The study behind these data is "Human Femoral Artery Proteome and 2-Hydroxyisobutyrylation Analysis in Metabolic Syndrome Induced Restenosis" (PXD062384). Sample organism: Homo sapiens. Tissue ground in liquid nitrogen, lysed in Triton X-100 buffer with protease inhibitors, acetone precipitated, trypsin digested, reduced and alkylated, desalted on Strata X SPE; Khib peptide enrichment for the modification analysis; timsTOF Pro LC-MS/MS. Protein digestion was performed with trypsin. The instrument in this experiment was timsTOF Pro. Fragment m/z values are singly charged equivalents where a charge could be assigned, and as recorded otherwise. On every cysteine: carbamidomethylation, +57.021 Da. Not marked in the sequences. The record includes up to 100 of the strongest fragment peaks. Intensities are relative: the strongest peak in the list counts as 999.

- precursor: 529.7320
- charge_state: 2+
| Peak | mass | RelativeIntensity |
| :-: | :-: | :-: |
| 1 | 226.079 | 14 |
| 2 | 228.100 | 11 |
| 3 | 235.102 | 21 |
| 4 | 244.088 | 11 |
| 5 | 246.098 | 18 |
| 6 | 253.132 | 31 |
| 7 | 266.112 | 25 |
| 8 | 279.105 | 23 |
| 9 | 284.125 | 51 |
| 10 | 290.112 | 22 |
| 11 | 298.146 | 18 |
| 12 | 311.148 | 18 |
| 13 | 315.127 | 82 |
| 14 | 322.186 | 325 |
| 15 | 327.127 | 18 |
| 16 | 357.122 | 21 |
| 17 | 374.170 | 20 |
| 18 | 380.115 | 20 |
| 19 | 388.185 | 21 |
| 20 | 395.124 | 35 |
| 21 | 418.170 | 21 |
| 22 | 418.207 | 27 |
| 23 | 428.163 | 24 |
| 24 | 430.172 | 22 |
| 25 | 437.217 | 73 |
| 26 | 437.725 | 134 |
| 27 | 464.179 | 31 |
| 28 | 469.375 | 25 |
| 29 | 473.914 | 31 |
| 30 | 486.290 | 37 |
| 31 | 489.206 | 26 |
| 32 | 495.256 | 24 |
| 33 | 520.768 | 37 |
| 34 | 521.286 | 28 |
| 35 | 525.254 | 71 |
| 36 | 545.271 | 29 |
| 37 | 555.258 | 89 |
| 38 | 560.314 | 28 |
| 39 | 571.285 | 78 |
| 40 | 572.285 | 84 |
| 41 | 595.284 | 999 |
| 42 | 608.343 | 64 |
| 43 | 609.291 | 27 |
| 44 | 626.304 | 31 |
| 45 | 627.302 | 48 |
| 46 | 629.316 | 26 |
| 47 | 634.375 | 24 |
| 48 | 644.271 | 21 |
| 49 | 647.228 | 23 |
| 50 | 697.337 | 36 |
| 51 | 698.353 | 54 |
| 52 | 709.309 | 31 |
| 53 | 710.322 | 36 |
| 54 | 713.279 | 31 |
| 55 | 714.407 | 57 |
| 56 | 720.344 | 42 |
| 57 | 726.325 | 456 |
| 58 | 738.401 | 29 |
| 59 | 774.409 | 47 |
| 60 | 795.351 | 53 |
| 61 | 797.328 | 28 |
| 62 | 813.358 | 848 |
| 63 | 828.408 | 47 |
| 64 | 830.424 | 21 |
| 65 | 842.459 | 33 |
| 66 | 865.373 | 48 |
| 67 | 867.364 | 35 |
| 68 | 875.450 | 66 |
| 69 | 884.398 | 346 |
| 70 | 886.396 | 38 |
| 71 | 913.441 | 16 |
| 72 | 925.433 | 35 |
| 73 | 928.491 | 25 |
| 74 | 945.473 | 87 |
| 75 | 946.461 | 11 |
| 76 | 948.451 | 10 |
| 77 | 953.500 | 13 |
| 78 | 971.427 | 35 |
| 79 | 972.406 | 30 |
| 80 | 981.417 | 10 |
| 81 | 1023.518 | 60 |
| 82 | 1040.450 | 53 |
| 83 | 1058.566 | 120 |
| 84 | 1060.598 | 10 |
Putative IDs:
- SSASMASDFR, probability 99%
Molecular formula: C42H67N13O17S | Calculated mass: 1057.4499 Da | Share of listed intensity explained: 56% | Backbone bonds with an ion: 7 of 9 | Source protein: Sorbin and SH3 domain-containing protein 2 (SORBS2, O94875) | Protein positions: 245-254 | Taxon: Homo sapiens | Precursor neutral mass: 1057.449 Da | Specificity: one end was not made by the enzyme | Residues the ladder does not order: A6-S7, F9-R10
Assignments:
mz,ion
595.28,y5
813.36,y7
726.33,y6
884.40,y8
322.19,y2
315.13,b4-H2O
437.22,y3
795.35,y7-H2O
971.43,y9
867.36,y8-NH3
464.18,b5
298.15,y5 2+
228.10,b3-H2O